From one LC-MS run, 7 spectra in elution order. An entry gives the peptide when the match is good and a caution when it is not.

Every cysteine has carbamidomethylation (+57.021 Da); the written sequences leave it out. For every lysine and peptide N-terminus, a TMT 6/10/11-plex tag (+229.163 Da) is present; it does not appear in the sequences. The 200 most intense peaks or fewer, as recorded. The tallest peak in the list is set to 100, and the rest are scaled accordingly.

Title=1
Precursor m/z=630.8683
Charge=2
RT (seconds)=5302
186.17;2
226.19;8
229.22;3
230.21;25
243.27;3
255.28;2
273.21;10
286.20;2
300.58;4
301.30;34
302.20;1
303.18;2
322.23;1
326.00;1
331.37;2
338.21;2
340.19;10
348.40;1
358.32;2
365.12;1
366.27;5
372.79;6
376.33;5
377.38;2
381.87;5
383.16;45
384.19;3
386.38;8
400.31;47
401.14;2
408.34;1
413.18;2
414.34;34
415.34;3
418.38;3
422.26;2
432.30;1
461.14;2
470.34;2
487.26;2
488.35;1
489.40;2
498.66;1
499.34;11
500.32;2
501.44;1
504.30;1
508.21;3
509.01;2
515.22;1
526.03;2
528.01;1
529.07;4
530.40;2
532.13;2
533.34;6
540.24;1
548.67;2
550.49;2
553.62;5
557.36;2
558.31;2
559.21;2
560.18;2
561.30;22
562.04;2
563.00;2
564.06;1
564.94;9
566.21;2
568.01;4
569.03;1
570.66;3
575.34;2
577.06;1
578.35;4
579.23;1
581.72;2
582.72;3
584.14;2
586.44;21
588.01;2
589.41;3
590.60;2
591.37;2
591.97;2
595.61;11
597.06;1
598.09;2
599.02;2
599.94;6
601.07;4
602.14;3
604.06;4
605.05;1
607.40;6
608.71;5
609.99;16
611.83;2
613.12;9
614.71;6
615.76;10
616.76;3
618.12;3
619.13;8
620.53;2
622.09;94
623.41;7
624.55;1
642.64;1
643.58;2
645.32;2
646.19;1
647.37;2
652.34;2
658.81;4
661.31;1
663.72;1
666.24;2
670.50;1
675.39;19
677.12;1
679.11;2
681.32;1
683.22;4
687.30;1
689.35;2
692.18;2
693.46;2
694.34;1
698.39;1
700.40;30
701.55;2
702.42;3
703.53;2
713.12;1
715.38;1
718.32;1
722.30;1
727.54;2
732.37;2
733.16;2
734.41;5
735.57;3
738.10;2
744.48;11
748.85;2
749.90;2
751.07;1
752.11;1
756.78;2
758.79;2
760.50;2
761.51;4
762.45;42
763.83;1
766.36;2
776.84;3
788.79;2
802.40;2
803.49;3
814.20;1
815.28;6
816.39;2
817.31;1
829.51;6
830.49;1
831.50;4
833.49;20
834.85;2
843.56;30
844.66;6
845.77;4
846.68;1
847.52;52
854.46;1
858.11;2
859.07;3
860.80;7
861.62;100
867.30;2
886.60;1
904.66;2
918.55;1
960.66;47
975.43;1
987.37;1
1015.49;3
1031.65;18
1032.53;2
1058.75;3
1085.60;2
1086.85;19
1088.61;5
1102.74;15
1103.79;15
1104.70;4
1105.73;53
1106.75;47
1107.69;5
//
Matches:
  ALFNSVPGAR | confident
Mods: only the fixed ones
Monoisotopic mass: 1259.7189 Da
Source protein: Narbonolide/10-deoxymethynolide synthase PikA1 (PAPYR_8948, A0ABQ8U9J5)
Observed mass: 1259.722 Da
Fragment annotation: 303.18 y3 | 400.31 y4 | 499.34 y5 | 586.44 y6 | 700.40 y7 | 847.52 y8 | 960.66 y9 | 301.30 b1 | 414.34 b2 | 561.30 b3 | 675.39 b4 | 762.45 b5 | 861.62 b6 | 229.22 y2-NH3 | 286.20 y3-NH3 | 829.51 y8-H2O | 744.48 b5-H2O | 843.56 b6-H2O | 273.21 a1 | 386.38 a2 | 533.34 a3 | 622.09 p-H2O++ | 401.14 y4 13C | 415.34 b2 13C | 500.32 y5 13C | 701.55 y7 13C | 830.49 y8-H2O 13C | 844.66 b6-H2O 13C

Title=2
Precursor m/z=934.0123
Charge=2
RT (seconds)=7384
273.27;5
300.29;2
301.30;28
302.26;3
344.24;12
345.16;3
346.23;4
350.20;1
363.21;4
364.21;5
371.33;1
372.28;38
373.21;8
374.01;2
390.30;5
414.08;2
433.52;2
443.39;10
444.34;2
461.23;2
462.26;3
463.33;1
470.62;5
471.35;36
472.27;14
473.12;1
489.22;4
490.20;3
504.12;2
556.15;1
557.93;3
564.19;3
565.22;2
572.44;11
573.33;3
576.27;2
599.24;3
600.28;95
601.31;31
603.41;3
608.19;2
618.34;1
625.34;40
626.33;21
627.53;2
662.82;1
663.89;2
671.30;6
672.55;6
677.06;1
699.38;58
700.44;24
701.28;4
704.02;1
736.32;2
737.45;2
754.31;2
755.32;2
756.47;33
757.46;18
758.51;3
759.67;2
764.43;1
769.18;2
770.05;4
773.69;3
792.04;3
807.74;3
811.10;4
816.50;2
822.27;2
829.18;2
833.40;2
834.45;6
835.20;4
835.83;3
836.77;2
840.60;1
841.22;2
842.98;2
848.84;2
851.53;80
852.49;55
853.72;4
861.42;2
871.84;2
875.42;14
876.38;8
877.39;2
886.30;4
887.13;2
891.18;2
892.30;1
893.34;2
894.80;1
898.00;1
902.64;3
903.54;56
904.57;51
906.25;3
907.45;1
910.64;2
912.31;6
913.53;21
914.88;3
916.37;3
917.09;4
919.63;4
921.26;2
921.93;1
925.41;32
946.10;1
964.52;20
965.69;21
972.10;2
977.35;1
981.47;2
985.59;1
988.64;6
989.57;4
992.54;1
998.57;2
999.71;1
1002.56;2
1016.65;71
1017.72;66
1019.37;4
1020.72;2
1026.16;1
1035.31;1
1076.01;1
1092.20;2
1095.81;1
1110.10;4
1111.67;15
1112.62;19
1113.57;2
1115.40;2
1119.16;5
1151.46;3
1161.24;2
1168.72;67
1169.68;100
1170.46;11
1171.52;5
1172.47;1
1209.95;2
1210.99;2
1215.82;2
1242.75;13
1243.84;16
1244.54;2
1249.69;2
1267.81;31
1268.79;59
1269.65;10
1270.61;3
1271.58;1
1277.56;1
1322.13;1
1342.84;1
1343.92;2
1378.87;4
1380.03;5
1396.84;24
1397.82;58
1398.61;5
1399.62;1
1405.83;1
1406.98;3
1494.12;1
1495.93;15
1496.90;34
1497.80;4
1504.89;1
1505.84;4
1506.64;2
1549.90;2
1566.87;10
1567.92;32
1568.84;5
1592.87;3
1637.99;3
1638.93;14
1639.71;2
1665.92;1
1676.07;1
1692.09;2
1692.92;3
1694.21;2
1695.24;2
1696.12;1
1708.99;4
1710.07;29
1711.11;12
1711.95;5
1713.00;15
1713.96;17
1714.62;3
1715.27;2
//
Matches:
  AAVEVGFIPEYVSTR | confident
Mods: only the fixed ones
Monoisotopic mass: 1866.0090 Da
Source protein: GPR1/FUN34/yaaH family protein (PAPYR_6476, A0ABQ8UF80)
Observed mass: 1866.010 Da
Fragment annotation: 363.21 y3 | 462.26 y4 | 625.34 y5 | 851.53 y7 | 964.52 y8 | 1111.67 y9 | 1168.72 y10 | 1267.81 y11 | 1396.84 y12 | 1495.93 y13 | 1566.87 y14 | 301.30 b1 | 372.28 b2 | 471.35 b3 | 600.28 b4 | 699.38 b5 | 756.47 b6 | 903.54 b7 | 1016.65 b8 | 1242.75 b10 | 1692.92 b14 | 346.23 y3-NH3 | 833.40 y7-H2O | 834.45 y7-NH3 | 1549.90 y14-NH3 | 273.27 a1 | 344.24 a2 | 443.39 a3 | 572.44 a4 | 925.41 p-H2O++ | 373.21 b2 13C | 472.27 b3 13C | 601.31 b4 13C | 626.33 y5 13C | 700.44 b5 13C | 757.46 b6 13C | 852.49 y7 13C

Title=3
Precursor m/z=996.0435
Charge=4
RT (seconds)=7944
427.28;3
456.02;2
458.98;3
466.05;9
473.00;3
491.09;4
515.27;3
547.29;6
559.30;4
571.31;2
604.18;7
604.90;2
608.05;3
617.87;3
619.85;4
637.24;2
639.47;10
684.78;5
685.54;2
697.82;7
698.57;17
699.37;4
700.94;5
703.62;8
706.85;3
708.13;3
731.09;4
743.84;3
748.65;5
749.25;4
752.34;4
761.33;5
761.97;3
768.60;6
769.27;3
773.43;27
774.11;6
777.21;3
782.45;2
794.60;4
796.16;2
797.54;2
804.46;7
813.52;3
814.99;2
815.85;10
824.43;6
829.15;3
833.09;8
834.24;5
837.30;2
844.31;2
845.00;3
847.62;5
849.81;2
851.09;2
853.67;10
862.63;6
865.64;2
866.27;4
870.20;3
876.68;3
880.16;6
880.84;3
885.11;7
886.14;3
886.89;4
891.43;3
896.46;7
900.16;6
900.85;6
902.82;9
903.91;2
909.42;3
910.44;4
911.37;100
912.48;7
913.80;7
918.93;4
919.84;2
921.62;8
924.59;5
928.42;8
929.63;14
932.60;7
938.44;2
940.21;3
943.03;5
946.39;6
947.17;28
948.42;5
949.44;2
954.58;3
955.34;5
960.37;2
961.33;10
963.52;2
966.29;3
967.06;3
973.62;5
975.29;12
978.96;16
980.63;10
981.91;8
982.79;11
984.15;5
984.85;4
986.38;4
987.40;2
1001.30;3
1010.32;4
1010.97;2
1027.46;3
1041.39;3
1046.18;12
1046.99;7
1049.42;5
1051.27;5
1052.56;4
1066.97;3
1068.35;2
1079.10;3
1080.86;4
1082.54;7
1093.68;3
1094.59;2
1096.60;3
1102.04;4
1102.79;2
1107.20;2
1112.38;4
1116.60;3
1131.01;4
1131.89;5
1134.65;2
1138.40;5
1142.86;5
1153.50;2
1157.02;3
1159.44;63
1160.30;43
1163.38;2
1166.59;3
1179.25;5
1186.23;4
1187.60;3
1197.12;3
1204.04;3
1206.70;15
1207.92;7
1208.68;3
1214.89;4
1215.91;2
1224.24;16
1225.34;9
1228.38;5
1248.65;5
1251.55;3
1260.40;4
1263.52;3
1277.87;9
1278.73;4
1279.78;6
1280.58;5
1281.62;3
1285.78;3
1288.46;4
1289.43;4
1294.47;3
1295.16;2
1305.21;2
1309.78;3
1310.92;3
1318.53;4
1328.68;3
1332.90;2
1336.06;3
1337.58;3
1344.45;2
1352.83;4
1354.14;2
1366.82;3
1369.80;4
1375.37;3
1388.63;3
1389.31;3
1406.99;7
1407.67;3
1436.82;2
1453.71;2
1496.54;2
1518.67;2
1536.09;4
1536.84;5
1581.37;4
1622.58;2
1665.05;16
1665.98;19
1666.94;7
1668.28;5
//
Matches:
  IGTNMYALLAEEEPQEAAPVQ(deam)TPPKPVAAEK | likely
Observed mass: 3980.145 Da
Fragment annotation: 911.37 y13++ | 1159.44 y18++ | 773.43 y18+++ | 980.63 b7 | 1093.68 b8 | 1206.70 b9 | 1277.87 b10 | 639.47 b10++ | 1665.05 b13 | 833.09 b13++ | 1094.59 b8 13C | 1278.73 b10 13C | 1665.98 b13 13C

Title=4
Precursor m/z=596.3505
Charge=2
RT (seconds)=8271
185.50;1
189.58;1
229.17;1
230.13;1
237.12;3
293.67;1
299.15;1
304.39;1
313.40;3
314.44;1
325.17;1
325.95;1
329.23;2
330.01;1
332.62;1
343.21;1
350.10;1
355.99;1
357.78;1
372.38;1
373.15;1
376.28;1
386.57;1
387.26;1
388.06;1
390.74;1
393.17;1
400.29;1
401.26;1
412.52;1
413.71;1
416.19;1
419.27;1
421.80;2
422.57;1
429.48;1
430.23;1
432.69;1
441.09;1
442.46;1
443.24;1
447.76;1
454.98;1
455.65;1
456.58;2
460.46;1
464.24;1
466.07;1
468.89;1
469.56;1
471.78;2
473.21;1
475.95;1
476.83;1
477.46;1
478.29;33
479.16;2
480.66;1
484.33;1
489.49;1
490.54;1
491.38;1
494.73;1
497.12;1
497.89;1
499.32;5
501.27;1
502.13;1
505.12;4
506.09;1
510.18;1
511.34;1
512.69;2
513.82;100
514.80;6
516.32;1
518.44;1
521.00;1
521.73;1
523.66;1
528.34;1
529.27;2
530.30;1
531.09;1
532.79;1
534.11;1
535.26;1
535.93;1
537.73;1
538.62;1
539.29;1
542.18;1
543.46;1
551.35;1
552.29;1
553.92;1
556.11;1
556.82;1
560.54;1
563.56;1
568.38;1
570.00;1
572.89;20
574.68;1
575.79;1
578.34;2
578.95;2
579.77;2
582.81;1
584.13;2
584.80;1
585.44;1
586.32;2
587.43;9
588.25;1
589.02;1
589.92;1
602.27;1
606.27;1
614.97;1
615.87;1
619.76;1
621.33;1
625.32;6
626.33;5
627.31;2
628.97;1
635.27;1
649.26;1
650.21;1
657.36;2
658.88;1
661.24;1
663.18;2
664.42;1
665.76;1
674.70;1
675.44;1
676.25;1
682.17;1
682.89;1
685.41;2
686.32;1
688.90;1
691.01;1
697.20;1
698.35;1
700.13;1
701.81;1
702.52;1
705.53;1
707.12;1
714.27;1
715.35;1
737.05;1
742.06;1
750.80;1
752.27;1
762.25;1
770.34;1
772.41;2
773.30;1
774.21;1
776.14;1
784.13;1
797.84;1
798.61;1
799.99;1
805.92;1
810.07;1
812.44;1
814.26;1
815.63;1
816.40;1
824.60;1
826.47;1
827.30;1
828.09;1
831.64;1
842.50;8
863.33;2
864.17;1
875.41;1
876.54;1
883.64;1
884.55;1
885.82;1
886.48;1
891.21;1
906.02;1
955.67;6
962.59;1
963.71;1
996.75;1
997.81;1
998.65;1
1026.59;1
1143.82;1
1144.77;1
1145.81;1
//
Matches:
  VSLGAGQLAF | confident
Mods: only the fixed ones
Monoisotopic mass: 1190.6862 Da
Source protein: FMP27/BLTP2/Hobbit GFWDK motif-containing RBG unit domain-containing protein (PAPYR_8080, A0ABQ8UFG2)
Observed mass: 1190.686 Da
Fragment annotation: 237.12 y2 | 478.29 y4 | 329.23 b1 | 586.32 b4 | 842.50 b7 | 955.67 b8 | 587.43 p-H2O++ | 479.16 y4 13C

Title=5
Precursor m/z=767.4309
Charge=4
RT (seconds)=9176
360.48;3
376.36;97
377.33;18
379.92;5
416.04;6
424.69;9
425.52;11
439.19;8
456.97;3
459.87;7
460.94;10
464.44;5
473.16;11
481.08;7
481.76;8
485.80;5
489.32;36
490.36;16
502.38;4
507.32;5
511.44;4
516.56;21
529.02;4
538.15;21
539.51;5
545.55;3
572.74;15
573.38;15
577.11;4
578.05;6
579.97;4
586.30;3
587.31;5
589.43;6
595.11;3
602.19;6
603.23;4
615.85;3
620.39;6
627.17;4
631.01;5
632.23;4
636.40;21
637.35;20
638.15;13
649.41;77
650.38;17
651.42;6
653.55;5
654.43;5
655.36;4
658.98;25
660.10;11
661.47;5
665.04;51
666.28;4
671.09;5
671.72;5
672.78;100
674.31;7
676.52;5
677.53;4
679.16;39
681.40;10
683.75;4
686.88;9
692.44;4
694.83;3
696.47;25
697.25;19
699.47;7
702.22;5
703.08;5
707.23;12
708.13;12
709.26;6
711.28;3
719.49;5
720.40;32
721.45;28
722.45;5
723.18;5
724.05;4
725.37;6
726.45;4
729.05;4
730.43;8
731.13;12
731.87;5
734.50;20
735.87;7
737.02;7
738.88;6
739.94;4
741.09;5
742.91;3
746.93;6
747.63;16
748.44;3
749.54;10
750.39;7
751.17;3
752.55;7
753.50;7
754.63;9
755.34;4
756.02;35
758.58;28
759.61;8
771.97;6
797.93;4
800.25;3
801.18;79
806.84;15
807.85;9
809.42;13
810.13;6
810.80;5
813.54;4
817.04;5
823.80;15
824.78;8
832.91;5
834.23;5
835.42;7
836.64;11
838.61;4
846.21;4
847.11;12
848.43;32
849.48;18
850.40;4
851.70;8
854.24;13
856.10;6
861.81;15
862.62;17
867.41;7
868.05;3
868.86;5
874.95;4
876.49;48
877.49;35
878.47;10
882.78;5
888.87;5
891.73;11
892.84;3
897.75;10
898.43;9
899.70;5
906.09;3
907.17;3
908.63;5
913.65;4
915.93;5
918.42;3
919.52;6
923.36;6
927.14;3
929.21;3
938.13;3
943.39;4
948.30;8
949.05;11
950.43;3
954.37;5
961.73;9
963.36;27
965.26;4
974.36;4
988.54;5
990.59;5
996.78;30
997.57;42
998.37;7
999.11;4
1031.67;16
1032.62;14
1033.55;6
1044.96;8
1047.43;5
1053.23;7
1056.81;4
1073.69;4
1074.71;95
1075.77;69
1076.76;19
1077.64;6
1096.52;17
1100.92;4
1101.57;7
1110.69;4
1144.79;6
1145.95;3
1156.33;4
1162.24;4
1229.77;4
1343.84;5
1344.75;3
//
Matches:
  VFLSAEPTPPPACIPQGILQACIK as its M+1 isotope | confident
Mods: only the fixed ones
Monoisotopic mass: 3064.6859 Da
Source protein: Dynein heavy chain 17 (PAPYR_7802, A0ABQ8UEL3)
Observed mass: 3065.694 Da (M+1 peak)
Fragment annotation: 376.36 y1 | 489.32 y2 | 649.41 y3 | 720.40 y4 | 848.43 y5 | 1074.71 y7 | 679.16 y10++ | 948.30 y15++ | 589.43 b3 | 676.52 b4 | 876.49 b6 | 996.78 y16++ or b17++ | 377.33 y1 13C | 490.36 y2 13C | 650.38 y3 13C | 849.48 y5 13C | 1075.77 y7 13C

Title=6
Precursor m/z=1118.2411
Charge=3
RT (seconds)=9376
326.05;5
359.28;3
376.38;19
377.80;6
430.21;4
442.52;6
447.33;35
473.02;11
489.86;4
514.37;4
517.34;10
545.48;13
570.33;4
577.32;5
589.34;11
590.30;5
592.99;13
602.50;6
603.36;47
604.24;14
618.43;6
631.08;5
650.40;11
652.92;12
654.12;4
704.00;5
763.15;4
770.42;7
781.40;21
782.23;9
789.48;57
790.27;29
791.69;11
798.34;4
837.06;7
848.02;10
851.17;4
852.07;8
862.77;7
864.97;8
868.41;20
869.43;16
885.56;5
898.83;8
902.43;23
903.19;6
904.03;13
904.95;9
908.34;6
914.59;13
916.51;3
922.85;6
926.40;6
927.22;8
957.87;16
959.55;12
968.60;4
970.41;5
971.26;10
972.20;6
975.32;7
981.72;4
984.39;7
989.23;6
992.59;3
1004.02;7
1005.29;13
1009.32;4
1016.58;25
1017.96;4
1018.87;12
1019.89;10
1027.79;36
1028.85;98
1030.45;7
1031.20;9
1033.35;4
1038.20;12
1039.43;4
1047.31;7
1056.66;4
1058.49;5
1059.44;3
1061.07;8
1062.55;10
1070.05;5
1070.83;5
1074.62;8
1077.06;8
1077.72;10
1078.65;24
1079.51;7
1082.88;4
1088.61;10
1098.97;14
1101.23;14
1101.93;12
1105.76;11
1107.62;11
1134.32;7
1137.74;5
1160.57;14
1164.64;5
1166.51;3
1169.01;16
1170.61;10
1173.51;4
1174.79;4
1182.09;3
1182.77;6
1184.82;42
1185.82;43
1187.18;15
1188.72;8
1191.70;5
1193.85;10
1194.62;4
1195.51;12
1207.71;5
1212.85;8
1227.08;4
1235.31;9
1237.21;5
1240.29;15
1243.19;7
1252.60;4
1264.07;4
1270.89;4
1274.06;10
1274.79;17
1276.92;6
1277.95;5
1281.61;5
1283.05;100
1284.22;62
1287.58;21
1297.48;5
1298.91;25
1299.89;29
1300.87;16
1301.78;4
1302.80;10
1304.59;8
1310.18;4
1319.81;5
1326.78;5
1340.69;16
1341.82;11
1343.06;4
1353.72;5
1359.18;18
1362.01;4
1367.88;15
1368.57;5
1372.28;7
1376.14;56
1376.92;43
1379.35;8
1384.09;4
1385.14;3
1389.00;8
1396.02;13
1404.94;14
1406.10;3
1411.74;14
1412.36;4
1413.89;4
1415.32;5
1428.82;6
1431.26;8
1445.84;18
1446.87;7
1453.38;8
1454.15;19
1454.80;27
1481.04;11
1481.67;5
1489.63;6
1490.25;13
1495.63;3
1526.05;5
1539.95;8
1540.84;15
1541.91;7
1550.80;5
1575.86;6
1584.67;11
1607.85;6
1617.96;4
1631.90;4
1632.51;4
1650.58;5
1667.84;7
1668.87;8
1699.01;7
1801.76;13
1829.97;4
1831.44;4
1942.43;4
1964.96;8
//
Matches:
  GTETYSPLDFAQQCNINPANLWGVAK | confident
Mods: only the fixed ones
Monoisotopic mass: 3351.6964 Da
Source protein: Eukaryotic translation initiation factor 3 subunit D (PAPYR_12532, A0ABQ8U1R2)
Observed mass: 3351.701 Da
Fragment annotation: 376.38 y1 | 447.33 y2 | 603.36 y4 | 789.48 y5 | 902.43 y6 | 1016.58 y7 | 1184.82 y9 | 592.99 y9++ | 1243.19 y20++ | 517.34 b3 | 618.43 b4 | 781.40 b5 | 868.41 b6 | 1078.65 b8 | 1340.69 b10 | 1667.84 b13 | 914.59 b14++ | 1027.79 b16++ | 1169.01 b19++ | 1283.05 b21++ | 1376.14 b22++ | 359.28 y1-NH3 | 885.56 y6-NH3 | 1185.82 y19-H2O++ | 1359.18 y22-H2O++ | 1411.74 b11 or y11 | 604.24 y4 13C | 782.23 b5 13C | 1079.51 b8 13C | 1341.82 b10 13C

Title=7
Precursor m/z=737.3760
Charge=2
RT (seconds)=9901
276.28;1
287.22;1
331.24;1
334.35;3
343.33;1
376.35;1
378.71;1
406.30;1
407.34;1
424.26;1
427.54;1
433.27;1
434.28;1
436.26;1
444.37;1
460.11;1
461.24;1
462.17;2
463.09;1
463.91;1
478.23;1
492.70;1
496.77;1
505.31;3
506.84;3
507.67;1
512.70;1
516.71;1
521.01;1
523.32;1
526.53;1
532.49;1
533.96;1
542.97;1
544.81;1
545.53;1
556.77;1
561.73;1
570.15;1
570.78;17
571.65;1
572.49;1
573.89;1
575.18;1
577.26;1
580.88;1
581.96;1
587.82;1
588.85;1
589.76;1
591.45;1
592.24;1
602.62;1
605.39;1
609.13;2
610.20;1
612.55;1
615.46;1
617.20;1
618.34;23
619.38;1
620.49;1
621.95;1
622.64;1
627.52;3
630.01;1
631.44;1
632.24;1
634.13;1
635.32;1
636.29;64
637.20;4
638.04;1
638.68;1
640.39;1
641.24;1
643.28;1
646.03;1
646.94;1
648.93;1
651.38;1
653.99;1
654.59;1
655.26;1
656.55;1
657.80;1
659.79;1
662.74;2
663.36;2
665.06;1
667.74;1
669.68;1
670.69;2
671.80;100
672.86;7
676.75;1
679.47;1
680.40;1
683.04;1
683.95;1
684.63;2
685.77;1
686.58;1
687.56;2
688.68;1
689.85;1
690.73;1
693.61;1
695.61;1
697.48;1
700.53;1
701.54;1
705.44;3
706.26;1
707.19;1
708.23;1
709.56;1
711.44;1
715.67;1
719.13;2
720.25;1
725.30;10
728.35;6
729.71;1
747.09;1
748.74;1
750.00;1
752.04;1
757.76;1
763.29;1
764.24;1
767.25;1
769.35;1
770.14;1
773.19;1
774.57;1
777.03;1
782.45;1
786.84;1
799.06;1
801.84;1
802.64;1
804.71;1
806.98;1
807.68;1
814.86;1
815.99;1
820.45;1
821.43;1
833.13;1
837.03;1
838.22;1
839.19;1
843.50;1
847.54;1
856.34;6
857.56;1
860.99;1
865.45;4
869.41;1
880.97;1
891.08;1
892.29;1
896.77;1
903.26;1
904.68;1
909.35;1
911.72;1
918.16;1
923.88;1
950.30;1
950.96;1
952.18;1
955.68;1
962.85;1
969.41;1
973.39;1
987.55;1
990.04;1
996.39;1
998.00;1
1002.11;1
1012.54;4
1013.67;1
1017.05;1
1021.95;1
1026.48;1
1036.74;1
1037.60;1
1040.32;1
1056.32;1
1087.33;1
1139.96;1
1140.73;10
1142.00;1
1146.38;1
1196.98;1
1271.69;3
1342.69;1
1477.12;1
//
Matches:
  GFALSCFQMAL | confident
Mods: only the fixed ones
Monoisotopic mass: 1472.7359 Da
Source protein: Isocitrate dehydrogenase [NADP] (PAPYR_1538, A0ABQ8USP9)
Observed mass: 1472.737 Da
Fragment annotation: 334.35 y3 | 856.34 y7 | 505.31 b3 | 618.34 b4 | 705.44 b5 | 865.45 b6 | 1012.54 b7 | 1140.73 b8 | 1271.69 b9 | 728.35 p-H2O++ | 619.38 b4 13C | 706.26 b5 13C | 1013.67 b7 13C

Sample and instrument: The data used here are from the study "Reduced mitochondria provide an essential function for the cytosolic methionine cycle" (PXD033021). The sample material stems from Paratrimastix pyriformis. The sample: material: cells; tmt channels: differential centrifugation subcellular fractions (LOPIT). Protease: trypsin. The instrument in this experiment was Orbitrap Fusion; ions were fragmented by CID. Low-resolution MS/MS; allow 0.5 m/z on fragment masses.